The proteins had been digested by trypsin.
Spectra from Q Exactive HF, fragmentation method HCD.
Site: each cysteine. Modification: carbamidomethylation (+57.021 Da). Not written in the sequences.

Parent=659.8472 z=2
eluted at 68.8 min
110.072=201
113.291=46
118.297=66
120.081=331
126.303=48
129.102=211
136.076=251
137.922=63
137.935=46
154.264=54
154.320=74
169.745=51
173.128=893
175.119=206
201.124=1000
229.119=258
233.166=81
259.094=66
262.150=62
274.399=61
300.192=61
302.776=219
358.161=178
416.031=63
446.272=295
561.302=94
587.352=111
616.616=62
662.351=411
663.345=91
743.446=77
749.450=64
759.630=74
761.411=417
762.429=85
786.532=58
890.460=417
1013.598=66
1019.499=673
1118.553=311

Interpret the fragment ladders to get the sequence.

Precursor record: m/z 659.8472 | charge 2+ | neutral mass 1317.680 Da.

Beginning at water plus a proton (19.018), read the y ions from the C-terminus:
y1 175.119: +156.101 = R
y2 262.150: +87.031 = S
y4 446.272: +184.122 = possibly A + L/I
y5 561.302: +115.030 = D
y6 662.351: +101.049 = T
y7 761.411: +99.060 = V
y8 890.460: +129.049 = E
y9 1019.499: +129.039 = E
What is left from the last y ion to MH+: 299.19 = an open gap

The b series is read from the N-terminus and starts from a proton (1.007):
b2 201.124: +200.117 = possibly L/I + S, or T + V
b3 300.192: +99.068 = V

So far the sequence reads [gap 200.117]VEEVTD[gap 184.122]SR, with masses in place of the unread parts.

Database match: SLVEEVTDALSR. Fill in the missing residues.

200.117: SL, 200.116 by calculation
184.122: AL, 184.121 by calculation
The whole peptide comes to 1317.678 Da, against 1317.680 measured.

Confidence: very strong
Explained peaks: y1+ at 175.119; y2+ at 262.150; y4+ at 446.272; y5+ at 561.302; y6+ at 662.351; y7+ at 761.411; y8+ at 890.460; y9+ at 1019.499; b2+ at 201.124; b3+ at 300.192; a2+ at 173.128; internal VE at 229.119; internal EE at 259.094; internal VEE at 358.161